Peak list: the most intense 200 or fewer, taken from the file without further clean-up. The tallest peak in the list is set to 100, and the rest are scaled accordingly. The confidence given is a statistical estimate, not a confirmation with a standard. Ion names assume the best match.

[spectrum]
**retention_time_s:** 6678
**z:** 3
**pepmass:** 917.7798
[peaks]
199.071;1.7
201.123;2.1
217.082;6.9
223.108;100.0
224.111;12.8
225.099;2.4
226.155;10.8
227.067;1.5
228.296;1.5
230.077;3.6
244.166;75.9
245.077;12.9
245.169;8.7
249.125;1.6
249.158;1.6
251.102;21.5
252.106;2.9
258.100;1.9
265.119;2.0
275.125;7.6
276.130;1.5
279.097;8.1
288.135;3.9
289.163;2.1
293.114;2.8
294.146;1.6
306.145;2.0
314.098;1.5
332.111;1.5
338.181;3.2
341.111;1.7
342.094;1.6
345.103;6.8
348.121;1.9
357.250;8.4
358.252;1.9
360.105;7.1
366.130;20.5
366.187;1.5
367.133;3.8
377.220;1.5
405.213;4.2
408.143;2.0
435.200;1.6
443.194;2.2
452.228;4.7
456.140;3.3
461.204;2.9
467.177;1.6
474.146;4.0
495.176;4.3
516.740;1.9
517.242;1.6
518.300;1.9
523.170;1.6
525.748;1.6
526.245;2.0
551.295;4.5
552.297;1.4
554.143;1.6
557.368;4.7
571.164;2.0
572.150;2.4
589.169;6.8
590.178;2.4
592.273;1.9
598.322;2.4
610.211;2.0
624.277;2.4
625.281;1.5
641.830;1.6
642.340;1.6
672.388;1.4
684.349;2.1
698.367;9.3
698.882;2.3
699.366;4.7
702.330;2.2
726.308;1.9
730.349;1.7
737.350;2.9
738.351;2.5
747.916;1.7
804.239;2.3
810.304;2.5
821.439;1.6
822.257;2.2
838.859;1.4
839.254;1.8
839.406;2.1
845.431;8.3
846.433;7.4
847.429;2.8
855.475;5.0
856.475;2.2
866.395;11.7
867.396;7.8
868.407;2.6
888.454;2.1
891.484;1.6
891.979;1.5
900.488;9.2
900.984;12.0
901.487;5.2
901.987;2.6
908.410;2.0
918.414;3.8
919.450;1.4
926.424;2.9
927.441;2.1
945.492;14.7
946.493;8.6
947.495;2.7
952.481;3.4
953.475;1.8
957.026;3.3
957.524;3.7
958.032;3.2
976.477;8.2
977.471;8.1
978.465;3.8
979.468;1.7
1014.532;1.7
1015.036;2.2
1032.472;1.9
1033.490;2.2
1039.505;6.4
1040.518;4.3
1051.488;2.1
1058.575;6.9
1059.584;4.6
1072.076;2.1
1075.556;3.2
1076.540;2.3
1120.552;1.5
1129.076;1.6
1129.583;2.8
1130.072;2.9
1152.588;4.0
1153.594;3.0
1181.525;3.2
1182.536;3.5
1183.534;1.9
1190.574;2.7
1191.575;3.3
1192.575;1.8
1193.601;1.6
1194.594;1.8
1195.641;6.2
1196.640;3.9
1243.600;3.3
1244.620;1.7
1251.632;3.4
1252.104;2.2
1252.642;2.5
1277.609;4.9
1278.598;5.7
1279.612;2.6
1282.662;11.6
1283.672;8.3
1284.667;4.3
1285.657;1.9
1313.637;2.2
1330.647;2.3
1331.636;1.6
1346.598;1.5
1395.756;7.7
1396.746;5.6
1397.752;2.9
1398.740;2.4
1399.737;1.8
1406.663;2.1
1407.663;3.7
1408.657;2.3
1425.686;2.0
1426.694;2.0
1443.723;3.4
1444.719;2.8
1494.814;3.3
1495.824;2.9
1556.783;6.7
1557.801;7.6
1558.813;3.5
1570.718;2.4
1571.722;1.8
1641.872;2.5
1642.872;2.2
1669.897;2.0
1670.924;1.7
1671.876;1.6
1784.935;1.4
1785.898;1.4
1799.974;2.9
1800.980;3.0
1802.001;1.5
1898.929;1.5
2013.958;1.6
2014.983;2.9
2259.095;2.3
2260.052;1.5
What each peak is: y2+ = 244.166; y3+ = 357.250; y5+ = 557.368; y6+ = 672.388; y8+ = 888.454; y9+ = 945.492; y10+ = 1058.575; y11+ = 1195.641; y11++ = 598.322; y12+ = 1282.662; y12++ = 641.830; y13+ = 1395.756; y13++ = 698.367; y14+ = 1494.814; y14++ = 747.916; y15+ = 1641.872; y15++ = 821.439; y17+ = 1799.974; y17++ = 900.488; y18++ = 957.026; y19++ = 1014.532; y21++ = 1129.076; y22++ = 1193.601; b2+ = 251.102; b3+ = 366.130; b4+ = 495.176; b5+ = 610.211; y2-H2O+ = 226.155; y17-H2O++ = 891.484; y21-NH3++ = 1120.552; b3-H2O+ = 348.121; b7-NH3+ = 822.257; b15-NH3++ = 838.859; a2+ = 223.108; a4+ = 467.177; SE-H2O internal = 199.071; IS internal = 201.123; SE internal = 217.082; SH internal = 225.099; DE-H2O internal = 227.067; DN internal = 230.077; DE internal = 245.077; TF internal = 249.125; YD internal = 279.097; GTF-H2O internal = 288.135; GTF internal = 306.145; SED-H2O internal = 314.098; SED internal = 332.111; ISH internal = 338.181; DED-H2O internal = 342.094; DND internal = 345.103; DED internal = 360.105; GTFV internal = 405.213; YDE internal = 408.143; DEDN internal = 474.146; YDED internal = 523.170; a2+ isotope = 224.111; y2+ isotope = 245.169; b2+ isotope = 252.106; y3+ isotope = 358.252; b3+ isotope = 367.133; y17-H2O++ isotope = 891.979; y17++ isotope = 900.984; y17++ 2nd isotope = 901.487; y17++ 3rd isotope = 901.987; y9+ isotope = 946.493; y9+ 2nd isotope = 947.495; y18++ isotope = 957.524; y18++ 2nd isotope = 958.032; y19++ isotope = 1015.036; y10+ isotope = 1059.584; y21++ isotope = 1129.583; y11+ isotope = 1196.640; y12+ isotope = 1283.672; y12+ 2nd isotope = 1284.667; y14+ isotope = 1495.824; y15+ isotope = 1642.872; y17+ isotope = 1800.980
Candidate sequences:
- SYDEDNDIGTFVISHIGSEDSLLPK (90%)
Explained intensity: 60%
Bonds covered: 19 of 24
Residues whose order the peaks leave open: S1-Y2, G9-T10, S18-E19, S21-L22, P24-K25

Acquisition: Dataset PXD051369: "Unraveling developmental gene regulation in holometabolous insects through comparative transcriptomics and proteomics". Taxonomy: Bombyx mori. Developmental time course of the silkworm Bombyx mori covering egg, larval, pupal and adult stages, profiled by paired proteomics and 3' RNA-seq from the same whole-animal samples. Five pooled replicates per timepoint were measured by label-free single-shot proteomics to characterise stage-specific protein dynamics and compare them with transcripts and with Drosophila melanogaster. Sample details: material: whole animal; time: egg, freshly laid (white); stage: egg. Digestion protease: trypsin. Precursors were fragmented using HCD; instrument: Orbitrap Exploris 480.